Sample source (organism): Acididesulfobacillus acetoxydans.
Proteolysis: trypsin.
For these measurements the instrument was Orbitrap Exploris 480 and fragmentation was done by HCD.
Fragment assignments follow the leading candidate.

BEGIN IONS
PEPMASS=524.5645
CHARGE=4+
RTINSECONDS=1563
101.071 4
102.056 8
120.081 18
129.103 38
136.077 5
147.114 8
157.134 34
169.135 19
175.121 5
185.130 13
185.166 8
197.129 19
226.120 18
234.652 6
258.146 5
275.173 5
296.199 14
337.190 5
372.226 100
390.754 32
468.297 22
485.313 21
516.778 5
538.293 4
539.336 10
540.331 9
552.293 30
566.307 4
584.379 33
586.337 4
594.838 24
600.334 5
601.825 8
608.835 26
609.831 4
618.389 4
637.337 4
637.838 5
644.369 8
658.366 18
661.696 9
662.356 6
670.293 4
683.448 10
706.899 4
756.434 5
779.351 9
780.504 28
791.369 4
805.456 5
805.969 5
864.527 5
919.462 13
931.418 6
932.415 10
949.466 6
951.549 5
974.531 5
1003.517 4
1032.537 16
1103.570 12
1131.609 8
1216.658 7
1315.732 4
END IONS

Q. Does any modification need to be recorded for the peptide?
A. Negative.

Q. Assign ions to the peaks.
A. 147.114 is y1, 275.173 is y2, 372.226 is y3, 485.313 is y4, 584.379 is y5, 683.448 is y6, 780.504 is y7, 390.754 is y7++, 185.130 is b2, 974.531 is b9, 1103.570 is b10, 552.293 is b10++, 1216.658 is b11, 608.835 is b11++, 1315.732 is b12, 658.366 is b12++, 706.899 is b13++, 756.434 is b14++, 805.969 is b15++, 129.103 is y1-H2O, 258.146 is y2-NH3, 296.199 is b3-NH3, 157.134 is a2, 169.135 is internal VP-CO, 197.129 is internal VP, 226.120 is internal PQ, 101.071 is Imm-Q, 102.056 is Imm-E, 120.081 is Imm-F

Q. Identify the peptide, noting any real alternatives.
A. AIKEGKFAEEIVPVVIPQK
Confidence: 99%

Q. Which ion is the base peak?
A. The signal at m/z 372.226 corresponds to y3, namely the last 3 residues (PQK), charge 1+.

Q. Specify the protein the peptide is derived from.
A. Acetyl-CoA acetyltransferase (DEACI_1120, A0A8S0XVR6), residues 189 to 207.

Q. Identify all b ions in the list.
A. b2, b9, b10, b11, b12, b13, b14 and b15.